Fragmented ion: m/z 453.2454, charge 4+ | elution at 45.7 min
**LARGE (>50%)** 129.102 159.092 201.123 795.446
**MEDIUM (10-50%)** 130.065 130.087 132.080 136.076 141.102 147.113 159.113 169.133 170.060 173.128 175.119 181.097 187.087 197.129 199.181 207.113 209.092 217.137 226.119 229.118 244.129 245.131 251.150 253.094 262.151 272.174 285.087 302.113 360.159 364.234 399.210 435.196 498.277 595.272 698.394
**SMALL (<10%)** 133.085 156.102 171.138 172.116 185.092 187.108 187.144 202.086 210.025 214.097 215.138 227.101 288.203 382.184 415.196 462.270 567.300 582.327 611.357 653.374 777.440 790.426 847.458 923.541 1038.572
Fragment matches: y1 +R 175.12, y2 +S 262.15, y3 +H 399.21, y4 +V 498.28, y5 +L 611.36, y6 +S 698.39, y7 +P 795.45, y8 +K 923.54, y8^2+ 462.27, y9 +D 1038.57, b3 +IWD 415.20, y3-17 382.18, y7-18 777.44, a2 272.17, internal-DIM 360.16, Imm-W 159.09
Sequence: IWDIMLDKPSLVHSR - 99%
Mods: none; Share of listed intensity explained: 29%; Cleavages seen: 10 of 14; Precursor neutral mass: 1808.952 Da; Order not shown by the fragments: I1-D3, I4-L6

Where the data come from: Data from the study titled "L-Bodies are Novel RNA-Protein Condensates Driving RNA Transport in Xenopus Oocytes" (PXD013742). The sample derives from Xenopus laevis. Conditions of this sample: material: oocyte lysate, cross-linked, size-exclusion void-volume fractions; time: stage II oocyte. Digestion was done with trypsin. The data come from Q Exactive.